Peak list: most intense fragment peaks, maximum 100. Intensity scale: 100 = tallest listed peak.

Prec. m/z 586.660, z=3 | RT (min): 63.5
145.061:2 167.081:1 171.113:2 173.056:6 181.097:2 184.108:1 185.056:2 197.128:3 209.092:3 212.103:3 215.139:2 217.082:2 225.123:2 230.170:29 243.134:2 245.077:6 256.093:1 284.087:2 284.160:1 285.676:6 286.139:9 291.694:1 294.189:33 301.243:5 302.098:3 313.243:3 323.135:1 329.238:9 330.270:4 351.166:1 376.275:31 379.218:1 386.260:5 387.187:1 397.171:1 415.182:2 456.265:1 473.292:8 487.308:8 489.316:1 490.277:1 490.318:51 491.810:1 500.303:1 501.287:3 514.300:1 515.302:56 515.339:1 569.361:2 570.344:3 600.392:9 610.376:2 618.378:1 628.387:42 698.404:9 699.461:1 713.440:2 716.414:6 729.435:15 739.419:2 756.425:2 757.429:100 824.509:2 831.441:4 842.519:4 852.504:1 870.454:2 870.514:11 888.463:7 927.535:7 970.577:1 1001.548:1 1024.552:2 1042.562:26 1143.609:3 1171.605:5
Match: [+229.1629]-VGEIELGDEPNK[+229.1629] 0.99
Mods: a TMT 6/10/11-plex tag on the N-terminus and a TMT 6/10/11-plex tag on K12; Molecular formula: C71[13C]8H130N16[15N]2O26; Share of listed intensity explained: 92%; Backbone bonds with an ion: 11 of 11; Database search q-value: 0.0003; Protein: Microtubule-associated protein futsch (futsch, Q9W596); Residues: 1347-1358; Neutral mass: 1756.958 Da
Ion assignments: 145.061: internal-GD-CO, 171.113: internal-LG, 173.056: internal-GD, 184.108: internal-PN-CO, 212.103: internal-PN, 215.139: internal-EI-CO, 217.082: internal-DE-CO, 225.123: internal-EI-H2O, 230.170: tag ion, 243.134: internal-EI, 245.077: internal-DE, 284.087: internal-GDE-H2O, 285.676: y3-NH3++, 286.139: internal-LGD, 294.189: y3++, 301.243: a1, 302.098: internal-GDE, 329.238: b1, 376.275: y1, 386.260: b2, 415.182: internal-ELGD, 473.292: y2-NH3, 487.308: a3, 490.318: y2, 515.302: b3, 569.361: y3-H2O, 570.344: y3-NH3, 600.392: a4, 610.376: b4-H2O, 628.387: b4, 698.404: y4-H2O, 716.414: y4, 729.435: a5, 739.419: b5-H2O, 757.429: b5, 831.441: y5, 842.519: a6, 852.504: b6-H2O, 870.454: y6-H2O, 870.514: b6, 888.463: y6, 927.535: b7, 1001.548: y7, 1024.552: b8-H2O, 1042.562: b8, 1143.609: a9, 1171.605: b9

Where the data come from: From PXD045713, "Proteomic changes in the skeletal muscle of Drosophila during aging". Sample organism: Drosophila melanogaster. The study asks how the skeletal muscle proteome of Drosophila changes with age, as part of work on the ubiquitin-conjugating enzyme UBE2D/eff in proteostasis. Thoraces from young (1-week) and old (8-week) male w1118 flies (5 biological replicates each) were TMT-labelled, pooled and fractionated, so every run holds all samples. Sample details: run type: fraction series; strain: w1118; material: thorax (skeletal muscle), male; mixed conditions: age 1 week and 8 weeks; fraction: 4. Digestion was done with trypsin. MS/MS on Orbitrap Fusion, fragmentation by HCD.